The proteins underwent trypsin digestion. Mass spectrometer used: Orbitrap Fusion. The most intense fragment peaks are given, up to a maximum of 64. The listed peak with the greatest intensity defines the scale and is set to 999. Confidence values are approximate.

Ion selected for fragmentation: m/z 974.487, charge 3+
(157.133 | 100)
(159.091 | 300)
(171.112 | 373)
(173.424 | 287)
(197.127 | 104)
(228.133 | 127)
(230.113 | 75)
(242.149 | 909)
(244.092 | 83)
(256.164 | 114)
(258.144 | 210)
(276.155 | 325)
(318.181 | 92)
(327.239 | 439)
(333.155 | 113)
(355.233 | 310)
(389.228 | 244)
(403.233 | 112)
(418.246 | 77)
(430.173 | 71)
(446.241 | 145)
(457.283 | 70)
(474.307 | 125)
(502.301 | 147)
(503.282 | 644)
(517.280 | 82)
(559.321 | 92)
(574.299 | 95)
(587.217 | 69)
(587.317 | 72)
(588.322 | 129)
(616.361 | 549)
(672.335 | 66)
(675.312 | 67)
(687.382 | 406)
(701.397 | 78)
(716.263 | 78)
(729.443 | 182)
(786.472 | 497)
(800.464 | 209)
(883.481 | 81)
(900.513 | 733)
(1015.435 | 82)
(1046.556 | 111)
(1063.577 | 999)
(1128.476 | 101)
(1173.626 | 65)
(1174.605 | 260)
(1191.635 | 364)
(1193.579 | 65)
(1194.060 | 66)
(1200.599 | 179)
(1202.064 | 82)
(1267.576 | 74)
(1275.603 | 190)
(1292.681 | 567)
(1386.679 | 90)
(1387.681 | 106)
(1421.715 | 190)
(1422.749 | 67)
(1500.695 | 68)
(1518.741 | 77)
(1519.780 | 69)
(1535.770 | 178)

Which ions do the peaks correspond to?
ion	m/z
y2	276.155
y4	503.282
y5	616.361
y6	729.443
y7	786.472
y8	900.513
y9	1063.577
y10	1191.635
y11	1292.681
y12	1421.715
y13	1535.770
b2	171.112
b3	242.149
b4	355.233
b5	502.301
b6	559.321
b8	687.382
b9	800.464
b13	1200.599
b14	1386.679
y2-H2O	258.144
y8-NH3	883.481
y9-NH3	1046.556
y10-H2O	1173.626
y10-NH3	1174.605
y10-H2O²⁺	587.317
y13-NH3	1518.741
y22-NH3²⁺	1202.064
y23-NH3²⁺	1275.603
a4	327.239
a5	474.307
int IN	228.133
int TQ	230.113
int NE	244.092
int AAI	256.164
int IFG	318.181
int FGGA	333.155
int AAIF	403.233
int WNE	430.173
imm(W)	159.091
b14 iso1	1387.681

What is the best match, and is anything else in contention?
VAAIFGGAINDGNWNETQYNGLLNIEK (near certain, 99%)

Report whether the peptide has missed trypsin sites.
No site was missed.

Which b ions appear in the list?
b2, b3, b4, b5, b6, b8, b9, b13 and b14.

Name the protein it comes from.
Basic membrane protein (CLOSTASPAR_02179, C0CYV2, [Clostridium] asparagiforme), residues 66 to 92.

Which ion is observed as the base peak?
The peak at m/z 1063.577 is the ion y9, which here means the last 9 residues (YNGLLNIEK), charge 1+.